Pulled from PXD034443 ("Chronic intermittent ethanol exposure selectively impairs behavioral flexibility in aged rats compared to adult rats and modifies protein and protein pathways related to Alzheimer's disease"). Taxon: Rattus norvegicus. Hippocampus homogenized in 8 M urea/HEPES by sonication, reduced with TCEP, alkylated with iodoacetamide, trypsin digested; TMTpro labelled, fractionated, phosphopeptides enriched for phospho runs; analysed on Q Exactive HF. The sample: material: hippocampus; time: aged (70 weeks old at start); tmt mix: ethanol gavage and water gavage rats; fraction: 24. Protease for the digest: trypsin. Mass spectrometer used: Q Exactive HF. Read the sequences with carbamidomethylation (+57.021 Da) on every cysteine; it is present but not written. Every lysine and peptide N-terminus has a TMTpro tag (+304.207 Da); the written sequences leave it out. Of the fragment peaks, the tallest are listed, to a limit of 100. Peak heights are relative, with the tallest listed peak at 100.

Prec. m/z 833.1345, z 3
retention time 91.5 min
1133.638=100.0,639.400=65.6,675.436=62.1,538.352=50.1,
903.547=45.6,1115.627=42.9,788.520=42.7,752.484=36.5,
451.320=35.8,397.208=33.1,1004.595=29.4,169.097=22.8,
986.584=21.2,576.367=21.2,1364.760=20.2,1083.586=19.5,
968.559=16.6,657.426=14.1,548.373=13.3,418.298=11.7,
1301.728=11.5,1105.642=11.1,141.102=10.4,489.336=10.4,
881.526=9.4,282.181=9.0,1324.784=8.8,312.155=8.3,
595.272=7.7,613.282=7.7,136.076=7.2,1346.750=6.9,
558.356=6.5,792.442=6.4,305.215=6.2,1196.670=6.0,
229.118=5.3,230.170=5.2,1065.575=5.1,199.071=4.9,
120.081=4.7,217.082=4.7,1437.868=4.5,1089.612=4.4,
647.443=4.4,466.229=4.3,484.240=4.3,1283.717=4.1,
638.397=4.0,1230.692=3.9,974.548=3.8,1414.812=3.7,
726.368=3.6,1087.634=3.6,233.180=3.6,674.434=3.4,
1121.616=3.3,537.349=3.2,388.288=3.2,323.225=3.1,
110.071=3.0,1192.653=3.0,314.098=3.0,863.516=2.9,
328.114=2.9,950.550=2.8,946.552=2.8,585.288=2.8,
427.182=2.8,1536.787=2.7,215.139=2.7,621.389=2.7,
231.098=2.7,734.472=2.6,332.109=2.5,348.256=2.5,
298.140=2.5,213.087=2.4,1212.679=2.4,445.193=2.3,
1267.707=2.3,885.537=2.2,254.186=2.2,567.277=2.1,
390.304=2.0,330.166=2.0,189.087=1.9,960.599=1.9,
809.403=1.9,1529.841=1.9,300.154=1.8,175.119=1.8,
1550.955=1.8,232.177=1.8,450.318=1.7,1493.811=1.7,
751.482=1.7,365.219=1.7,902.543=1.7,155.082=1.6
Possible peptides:
  LASVLN[Deamidated]TEPALDSELTSK, 0.99
Modifications: deamidation on N6
Monoisotopic mass: 2496.3820 Da
Explained intensity: 87%
Bond coverage: 17 of 17
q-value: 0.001
Neutral mass: 2496.382 Da
Order not shown by the fragments: none
Fragment annotation:
* 141.10 = internal PA-CO
* 169.10 = internal PA
* 189.09 = internal TS
* 199.07 = internal N[Deamidated]T-H2O
* 213.09 = internal TE-H2O
* 215.14 = internal LT
* 217.08 = internal N[Deamidated]T
* 229.12 = internal LN[Deamidated]
* 231.10 = internal TE
* 282.18 = internal PAL
* 298.14 = internal EPA
* 300.15 = internal ALD
* 305.22 = cleaved tag
* 312.16 = internal LN[Deamidated]T-H2O
* 314.10 = internal DSE-H2O
* 330.17 = internal LN[Deamidated]T
* 332.11 = internal DSE
* 390.30 = a1
* 397.21 = internal PALD
* 418.30 = b1
* 445.19 = internal LDSE
* 451.32 = y1
* 484.24 = internal PALDS
* 489.34 = b2
* 538.35 = y2
* 548.37 = a3
* 558.36 = b3-H2O
* 576.37 = b3
* 613.28 = internal PALDSE
* 621.39 = y3-H2O
* 639.40 = y3
* 647.44 = a4
* 657.43 = b4-H2O
* 675.44 = b4
* 734.47 = y4-H2O
* 752.48 = y4
* 788.52 = b5
* 863.52 = y5-H2O
* 881.53 = y5
* 885.54 = b6-H2O
* 903.55 = b6
* 950.55 = y6-H2O
* 968.56 = y6
* 986.58 = b7-H2O
* 1004.60 = b7
* 1065.58 = y7-H2O
* 1083.59 = y7
* 1105.64 = a8
* 1115.63 = b8-H2O
* 1133.64 = b8
* 1196.67 = y8
* 1212.68 = b9-H2O
* 1230.69 = b9
* 1267.71 = y9
* 1283.72 = b10-H2O
* 1301.73 = b10
* 1346.75 = y10-H2O
* 1364.76 = y10
* 1414.81 = b11
* 1493.81 = y11
* 1529.84 = b12